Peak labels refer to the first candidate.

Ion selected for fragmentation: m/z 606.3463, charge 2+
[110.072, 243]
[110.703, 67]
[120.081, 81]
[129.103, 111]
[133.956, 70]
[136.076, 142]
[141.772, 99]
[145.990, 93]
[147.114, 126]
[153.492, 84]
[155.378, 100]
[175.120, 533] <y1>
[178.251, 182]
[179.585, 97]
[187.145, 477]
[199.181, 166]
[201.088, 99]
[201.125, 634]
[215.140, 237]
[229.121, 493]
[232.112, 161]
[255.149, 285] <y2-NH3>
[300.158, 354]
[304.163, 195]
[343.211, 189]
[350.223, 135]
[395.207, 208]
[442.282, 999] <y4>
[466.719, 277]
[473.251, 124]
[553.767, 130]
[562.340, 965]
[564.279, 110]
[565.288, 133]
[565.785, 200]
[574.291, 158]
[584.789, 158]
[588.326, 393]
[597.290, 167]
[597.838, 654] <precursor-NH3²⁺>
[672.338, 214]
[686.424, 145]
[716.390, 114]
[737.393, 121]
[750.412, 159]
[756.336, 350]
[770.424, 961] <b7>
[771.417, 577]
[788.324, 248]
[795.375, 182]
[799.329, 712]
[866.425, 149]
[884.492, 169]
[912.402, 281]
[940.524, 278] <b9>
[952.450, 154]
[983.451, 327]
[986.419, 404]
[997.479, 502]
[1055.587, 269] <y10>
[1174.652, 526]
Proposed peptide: RGTINLDGLPR
ID confidence: fairly high, 90%
Modifications: none | Precursor error: -0.1 ppm | Share of listed intensity explained: 23% | Observed mass: 1210.678 Da
Likely interfering peptide: DLALSSDDYGR (2+, m/z 606.28): 229.121 -> b2 | 300.158 -> b3 | 395.207 -> y3 | 799.329 -> y7 | 983.451 -> y9

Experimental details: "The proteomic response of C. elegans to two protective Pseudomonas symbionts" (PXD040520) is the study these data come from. The sample is from Caenorhabditis elegans. Sample conditions: material: whole body; genotype: wild type; treatment: Pseudomonas lurida MYb11; time: 12 h post L4 (young adult); medium: peptone-free medium plates. The sample was digested using trypsin. The instrument was Orbitrap Fusion Lumos, and the fragmentation method was HCD.